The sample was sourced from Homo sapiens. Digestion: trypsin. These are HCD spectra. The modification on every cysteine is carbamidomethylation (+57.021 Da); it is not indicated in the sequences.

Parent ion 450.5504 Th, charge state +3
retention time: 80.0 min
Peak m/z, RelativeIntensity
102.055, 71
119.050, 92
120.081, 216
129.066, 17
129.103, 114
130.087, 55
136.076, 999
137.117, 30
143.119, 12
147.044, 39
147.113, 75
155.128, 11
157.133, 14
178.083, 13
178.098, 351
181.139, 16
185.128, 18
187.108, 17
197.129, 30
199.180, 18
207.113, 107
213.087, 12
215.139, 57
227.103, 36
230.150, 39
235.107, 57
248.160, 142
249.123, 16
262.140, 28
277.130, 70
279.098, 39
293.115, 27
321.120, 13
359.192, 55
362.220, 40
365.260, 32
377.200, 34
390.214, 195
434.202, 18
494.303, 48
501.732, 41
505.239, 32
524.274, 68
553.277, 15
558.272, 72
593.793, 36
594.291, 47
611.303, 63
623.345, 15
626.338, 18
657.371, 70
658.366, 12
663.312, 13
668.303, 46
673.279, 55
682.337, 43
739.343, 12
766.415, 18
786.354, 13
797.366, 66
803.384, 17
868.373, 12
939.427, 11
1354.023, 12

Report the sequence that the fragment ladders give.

The neutral mass is 1348.629 Da for the 3+ precursor at m/z 450.5504.

y ions read from the C-terminal end; the starting point is water plus a proton (19.018):
y1 147.113: +128.095 = K
y2 248.160: +101.047 = T
y3 377.200: +129.040 = E
y4 524.274: +147.074 = F
y5 611.303: +87.029 = S
y6 682.337: +71.034 = A
y7 797.366: +115.029 = D
From the last y ion up to MH+: 552.27 = a gap, left open

Series: b; read from: N-terminus; start: a proton (1.007):
b ion 668.303: +667.296 = a gap, left open
b ion 739.343: +71.040 = A

Sequence with mass gaps: <552.27>DASFETK.

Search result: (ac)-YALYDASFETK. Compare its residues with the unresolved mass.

(ac)-YALY weighs 552.258, for the gap of 552.27.
Whole peptide: calculated 1348.619 Da, measured 1348.629.

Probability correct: 0.90
Annotation: 102.06 imm(E), 120.08 imm(F), 129.10 y1-H2O, 130.09 y1-NH3, 136.08 imm(Y), 147.11 y1, 157.13 int AL-CO, 178.08 a1, 185.13 int AL, 207.11 int SF-CO, 230.15 y2-H2O, 235.11 int SF, 248.16 y2, 249.12 a2, 279.10 int YD, 359.19 y3-H2O, 377.20 y3, 524.27 y4, 611.30 y5, 668.30 b5, 682.34 y6, 739.34 b6, 797.37 y7